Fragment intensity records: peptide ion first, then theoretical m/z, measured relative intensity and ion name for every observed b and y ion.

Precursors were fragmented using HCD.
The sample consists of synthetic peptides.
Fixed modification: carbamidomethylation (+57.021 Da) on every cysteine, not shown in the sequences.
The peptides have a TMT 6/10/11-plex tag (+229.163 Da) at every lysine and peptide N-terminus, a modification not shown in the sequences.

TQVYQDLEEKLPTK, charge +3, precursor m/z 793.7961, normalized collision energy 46
331.218	56	b_1
376.276	50	y_1
459.276	100	b_2
477.323	19	y_2
522.863	3	y_5^2
558.345	55	b_3
574.376	89	y_3
587.384	2	y_6^2
687.460	15	y_4
708.447	2	y_8^2
721.408	24	b_4
846.964	2	b_10^2
849.467	11	b_5
911.522	2	y_11^2
964.494	42	b_6
1077.578	5	b_7
1206.620	9	b_8
1335.663	5	b_9

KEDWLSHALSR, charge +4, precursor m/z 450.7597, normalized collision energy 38
175.119	14	y_1
262.151	5	y_2
292.169	10	y_5^2
294.218	2	b_1^2
335.685	2	y_6^2
358.739	4	b_2^2
375.235	16	y_3
416.252	100	b_3^2
446.272	43	y_4
509.292	28	b_4^2
565.834	18	b_5^2
583.331	10	y_5
609.350	16	b_6^2
670.363	11	y_6
783.447	2	y_7
831.498	1	b_3

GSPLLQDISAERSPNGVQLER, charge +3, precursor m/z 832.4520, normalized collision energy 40
175.119	97	y_1
287.192	24	b_1
304.162	8	y_2
374.224	51	b_2
417.246	10	y_3
456.749	2	y_8^2
471.276	14	b_3
545.304	7	y_4
578.315	19	y_10^2
584.361	100	b_4
642.836	4	y_11^2
644.373	13	y_5
678.355	7	y_12^2
697.445	49	b_5
701.394	17	y_6
721.871	6	y_13^2
748.917	10	b_12^2
778.413	89	y_14^2
792.433	7	b_13^2
815.437	11	y_7
825.503	19	b_6
835.926	4	y_15^2
897.981	7	b_15^2
899.956	5	y_16^2
912.490	61	y_8
926.492	18	b_16^2
940.530	76	b_7
956.498	10	y_17^2
976.026	11	b_17^2
999.522	42	y_9
1013.040	4	y_18^2
1040.055	10	b_18^2
1053.614	7	b_8
1061.566	19	y_19^2
1096.597	8	b_19^2
1105.082	7	y_20^2
1155.623	6	y_10
1161.119	17	b_20^2
1211.683	3	b_10
1340.726	6	b_11

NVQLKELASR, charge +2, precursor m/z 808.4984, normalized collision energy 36
175.119	85	y_1
262.151	20	y_2
333.188	21	y_3
344.213	100	b_1
443.282	50	b_2
446.272	77	y_4
521.345	9	b_5^2
523.332	9	y_7^2
571.340	61	b_3
575.315	12	y_5
585.866	48	b_6^2
587.361	13	y_8^2
636.896	15	y_9^2
642.408	39	b_7^2
677.927	64	b_8^2
684.424	29	b_4
721.443	35	b_9^2
932.573	25	y_6
1041.682	21	b_5
1045.657	31	y_7
1170.725	41	b_6
1173.715	56	y_8
1272.784	40	y_9
1283.809	18	b_7
1441.878	61	b_9

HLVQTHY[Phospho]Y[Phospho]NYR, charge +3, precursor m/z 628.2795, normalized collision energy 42
175.119	57	y_1
184.118	4	b_1^2
240.660	7	b_2^2
290.194	3	b_3^2
338.182	10	y_2
354.224	12	b_4^2
367.229	100	b_1
452.225	5	y_3
473.277	7	b_6^2
480.313	95	b_2
538.175	18	y_6^2
579.382	49	b_3
588.699	5	y_7^2
594.792	5	b_7^2
695.255	22	y_4
707.440	26	b_4
808.488	10	b_5
938.285	24	y_5
1075.343	9	y_6
1176.391	6	y_7

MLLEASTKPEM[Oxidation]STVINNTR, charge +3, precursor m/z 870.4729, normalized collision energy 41
175.119	39	y_1
276.167	10	y_2
361.211	100	b_1
390.210	6	y_3
474.295	72	b_2
504.252	9	y_4
587.379	37	b_3
617.337	8	y_5
666.902	9	b_8^2
715.428	3	b_9^2
716.421	63	b_4
779.949	3	b_10^2
787.459	24	b_5
817.453	17	y_7
874.491	13	b_6
904.485	11	y_8
975.538	5	b_7

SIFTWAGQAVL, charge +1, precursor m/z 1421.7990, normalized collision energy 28
317.202	3	b_1
430.286	15	b_2
577.355	27	b_3
678.402	47	b_4
864.482	51	b_5
935.519	81	b_6
992.540	25	b_7
1120.599	60	b_8
1191.636	84	b_9
1290.704	100	b_10

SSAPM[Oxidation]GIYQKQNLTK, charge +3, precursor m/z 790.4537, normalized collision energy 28
376.276	50	y_1
475.271	100	b_3
477.323	50	y_2
740.948	100	y_8^2
948.045	50	y_12^2

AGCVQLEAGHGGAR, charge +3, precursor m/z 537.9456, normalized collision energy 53
175.119	27	y_1
246.156	3	y_2
249.133	10	y_5^2
277.643	2	y_6^2
301.207	29	b_1
303.178	5	y_3
358.229	48	b_2
360.199	34	y_4
497.258	5	y_5
518.259	100	b_3
554.279	7	y_6
617.328	14	b_4
625.316	9	y_7
745.386	8	b_5
754.359	4	y_8
867.443	1	y_9

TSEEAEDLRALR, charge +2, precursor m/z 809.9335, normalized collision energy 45
175.119	100	y_1
288.203	20	y_2
331.218	55	b_1
359.240	61	y_3
418.250	32	b_2
515.341	3	y_4
547.292	56	b_3
628.425	32	y_5
630.817	9	b_9^2
676.335	82	b_4
743.452	3	y_6
747.372	40	b_5
876.415	23	b_6
991.442	89	b_7
1104.526	12	b_8
1260.627	5	b_9

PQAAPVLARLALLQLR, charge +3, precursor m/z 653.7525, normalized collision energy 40
175.119	100	y_1
288.203	10	y_2
416.262	9	y_3
455.282	22	b_2
491.830	3	y_8^2
526.319	45	b_3
529.346	14	y_4
567.353	17	b_9^2
583.890	3	y_10^2
597.356	90	b_4
623.895	6	b_10^2
642.430	20	y_5
659.414	28	b_11^2
681.951	15	y_12^2
694.409	7	b_5
713.467	41	y_6
715.956	55	b_12^2
717.469	15	y_13^2
752.988	14	y_14^2
772.498	36	b_13^2
793.477	55	b_6
817.017	15	y_15^2
826.551	44	y_7
836.527	39	b_14^2
893.069	25	b_15^2
906.561	13	b_7
977.598	8	b_8
1362.894	6	y_12

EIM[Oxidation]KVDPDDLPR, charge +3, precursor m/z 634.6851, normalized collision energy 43
175.119	36	y_1
272.172	29	y_2
359.213	43	b_1
385.256	93	y_3
472.297	17	b_2
488.799	2	b_4^2
500.283	46	y_4
595.846	8	b_6^2
615.310	2	y_5
642.361	1	y_9^2
712.362	100	y_6
759.400	2	b_9^2
827.389	3	y_7
926.458	1	y_8